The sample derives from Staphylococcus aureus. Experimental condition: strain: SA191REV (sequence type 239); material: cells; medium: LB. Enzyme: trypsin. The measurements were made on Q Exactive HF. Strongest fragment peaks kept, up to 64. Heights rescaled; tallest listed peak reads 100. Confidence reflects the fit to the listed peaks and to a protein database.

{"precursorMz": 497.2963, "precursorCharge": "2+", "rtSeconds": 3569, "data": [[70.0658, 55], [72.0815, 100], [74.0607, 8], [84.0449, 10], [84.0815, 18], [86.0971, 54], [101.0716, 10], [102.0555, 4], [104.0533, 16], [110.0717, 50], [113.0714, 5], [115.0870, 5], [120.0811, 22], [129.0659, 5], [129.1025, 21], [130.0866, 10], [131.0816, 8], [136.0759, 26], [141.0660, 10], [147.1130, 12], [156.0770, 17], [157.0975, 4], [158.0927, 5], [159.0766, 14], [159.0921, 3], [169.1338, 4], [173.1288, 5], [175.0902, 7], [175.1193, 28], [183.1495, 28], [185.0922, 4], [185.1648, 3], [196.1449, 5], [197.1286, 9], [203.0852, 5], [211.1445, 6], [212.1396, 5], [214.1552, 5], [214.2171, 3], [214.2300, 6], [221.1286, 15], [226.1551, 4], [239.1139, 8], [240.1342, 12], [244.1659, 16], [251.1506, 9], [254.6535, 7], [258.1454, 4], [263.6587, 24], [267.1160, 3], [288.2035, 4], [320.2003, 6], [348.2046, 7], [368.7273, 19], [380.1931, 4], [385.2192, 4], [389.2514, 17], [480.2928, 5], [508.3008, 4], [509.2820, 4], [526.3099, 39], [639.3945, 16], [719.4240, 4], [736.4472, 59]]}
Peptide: GTVPLHTLR (prob. 99%)
PTMs: none
Monoisotopic mass: 992.5767 Da
Precursor error: +1.3 ppm
Matched intensity: 68%
Bond coverage: 7 of 8
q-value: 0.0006
Source protein: Small ribosomal subunit protein uS3 (rpsC, P66552)
Location: 170-178
Taxon: Staphylococcus aureus
Order taken from the database: G1-T2
Peak labels: 70.07: Imm-P, 72.08: Imm-V, 74.06: Imm-T, 86.10: Imm-L/I, 110.07: Imm-H, 131.08: a2, 141.07: b2-18, 158.09: y1-17, 159.08: b2, 169.13: internal VP-28, 175.12: y1, 183.15: internal PL-28, 197.13: internal VP, 211.14: internal PL, 239.11: internal HT, 240.13: b3-18, 251.15: internal LH, 254.65: y4-18^2+, 258.15: b3, 263.66: y4^2+, 288.20: y2, 320.20: y5^2+, 348.20: internal PLH, 368.73: y6^2+, 389.25: y3, 508.30: y4-18, 509.28: y4-17, 526.31: y4, 639.39: y5, 719.42: y6-17, 736.45: y6